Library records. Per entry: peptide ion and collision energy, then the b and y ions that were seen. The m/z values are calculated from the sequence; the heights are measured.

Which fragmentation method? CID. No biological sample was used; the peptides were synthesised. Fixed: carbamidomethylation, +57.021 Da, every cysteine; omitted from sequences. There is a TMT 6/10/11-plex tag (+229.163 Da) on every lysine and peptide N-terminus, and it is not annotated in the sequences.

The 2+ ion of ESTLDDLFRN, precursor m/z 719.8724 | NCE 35
359.213	12	b1
436.230	3	y3
446.245	6	b2
547.292	8	b3
549.314	65	y4
653.846	74	b9++
660.377	8	b4
664.341	68	y5
775.404	77	b5
779.368	5	y6
890.430	100	b6
892.452	5	y7
993.500	5	y8
1003.515	17	b7
1080.532	12	y9
1150.583	9	b8

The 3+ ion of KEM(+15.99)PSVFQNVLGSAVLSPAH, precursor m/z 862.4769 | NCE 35
294.218	1	b1++
324.167	19	y3
358.739	4	b2++
411.199	12	y4
432.257	4	b3++
476.267	7	y10++
480.783	3	b4++
524.283	16	y5
525.801	3	y11++
573.833	13	b6++
582.822	7	y12++
587.428	8	b1
623.351	11	y6
647.367	11	b7++
694.388	7	y7
711.397	31	b8++
716.471	21	b2
720.386	4	y14++
768.418	47	b9++
769.920	7	y15++
781.420	13	y8
813.436	9	y16++
817.952	100	b10++
838.442	41	y9
863.506	1	b3
874.495	32	b11++
903.005	11	b12++
935.480	4	y18++
946.521	19	b13++
951.526	37	y10
960.559	3	b4
982.040	19	b14++
1000.001	21	y19++
1031.574	53	b15++
1047.591	7	b5
1050.594	13	y11
1088.116	51	b16++
1131.632	43	b17++
1146.659	12	b6
1164.637	13	y12
1180.158	4	b18++
1215.677	61	b19++
1292.696	4	y13
1293.728	5	b7
1421.786	4	b8
1439.764	4	y14

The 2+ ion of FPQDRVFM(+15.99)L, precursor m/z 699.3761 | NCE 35
377.239	80	b1
560.311	20	b7++
633.829	60	b8++
681.375	60	y5
717.377	80	b4
1021.514	100	y8

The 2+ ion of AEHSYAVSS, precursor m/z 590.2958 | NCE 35
193.082	1	y2
327.674	2	b4++
409.206	8	b5++
430.250	1	b2
444.724	65	b6++
494.258	100	b7++
526.251	1	y5
537.775	32	b8++
567.309	4	b3
654.341	3	b4
817.404	5	b5
888.441	7	b6
987.510	3	b7

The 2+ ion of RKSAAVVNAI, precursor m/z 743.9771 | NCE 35
486.821	6	b5++
536.356	17	b6++
586.356	20	y6
642.911	100	b8++
657.393	3	y7
678.430	41	b9++
972.635	2	b5
1071.704	3	b6
1101.683	1	y9
1170.772	3	b7

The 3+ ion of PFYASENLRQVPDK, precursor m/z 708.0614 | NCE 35
294.681	2	y3++
376.276	47	y1
474.291	9	b2
486.295	3	y6++
491.303	5	y2
542.837	2	y7++
588.355	47	y3
599.859	38	y8++
637.355	17	b3
654.351	38	b9++
664.380	7	y9++
687.424	15	y4
718.380	9	b10++
743.415	12	y11++
767.914	25	b11++
795.424	4	b5
815.482	8	y5
816.441	6	b12++
824.946	18	y12++
873.954	100	b13++
898.481	11	y13++
924.466	14	b6
971.584	1	y6
1038.509	6	b7
1151.593	3	b8
1534.822	3	b11

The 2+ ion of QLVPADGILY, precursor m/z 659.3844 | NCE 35
295.165	45	y2
570.381	97	b3
580.298	32	y5
738.471	6	b5
748.388	68	y7
853.498	3	b6
910.520	19	b7
1023.604	100	b8